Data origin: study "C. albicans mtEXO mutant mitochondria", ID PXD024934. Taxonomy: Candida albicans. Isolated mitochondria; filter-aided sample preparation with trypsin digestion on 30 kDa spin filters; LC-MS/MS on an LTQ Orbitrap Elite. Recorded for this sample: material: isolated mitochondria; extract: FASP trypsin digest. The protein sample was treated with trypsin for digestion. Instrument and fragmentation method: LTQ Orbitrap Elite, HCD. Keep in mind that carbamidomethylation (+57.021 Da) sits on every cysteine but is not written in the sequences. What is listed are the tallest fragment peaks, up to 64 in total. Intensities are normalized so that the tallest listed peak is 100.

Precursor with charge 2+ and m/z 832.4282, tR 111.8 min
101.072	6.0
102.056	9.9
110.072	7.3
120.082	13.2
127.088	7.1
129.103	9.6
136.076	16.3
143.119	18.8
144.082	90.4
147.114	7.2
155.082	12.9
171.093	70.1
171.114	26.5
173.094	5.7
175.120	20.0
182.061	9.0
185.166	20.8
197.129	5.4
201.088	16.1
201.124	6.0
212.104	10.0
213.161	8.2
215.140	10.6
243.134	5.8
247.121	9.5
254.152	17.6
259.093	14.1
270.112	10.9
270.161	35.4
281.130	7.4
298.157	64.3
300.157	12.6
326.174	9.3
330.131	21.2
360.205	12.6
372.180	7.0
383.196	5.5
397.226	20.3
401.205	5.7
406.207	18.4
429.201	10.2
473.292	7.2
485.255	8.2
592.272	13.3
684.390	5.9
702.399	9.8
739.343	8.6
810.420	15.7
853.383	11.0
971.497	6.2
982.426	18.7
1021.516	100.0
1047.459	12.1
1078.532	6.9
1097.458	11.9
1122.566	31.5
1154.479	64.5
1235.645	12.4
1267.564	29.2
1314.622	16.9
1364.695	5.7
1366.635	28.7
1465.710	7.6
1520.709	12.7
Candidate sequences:
* VAEELTPNPVEYFR | 99%
PTMs: none; Chemical formula: C76H114N18O24; Theoretical neutral mass: 1662.8253 Da; Error: +9.9 ppm; Share of listed intensity explained: 30%; Cleavages seen: 8 of 13; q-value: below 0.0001; Species: Candida albicans; Residues the ladder does not order: V1-A2, P7-N8, P9-E11, Y12-F13
Fragment annotation: immonium E 102.056 | immonium F 120.082 | immonium Y 136.076 | a2+ 143.119 | b2+ 171.114 | y1+ 175.120 | b3+ 300.157 | int(PVE) 326.174 | int(AEE) 330.131 | int(EEL) 372.180 | a4+ 401.205 | b4+ 429.201 | y3+ 485.255 | y6+ 810.420 | y8+ 1021.516 | y9+ 1122.566 | y10+ 1235.645 | y11+ 1364.695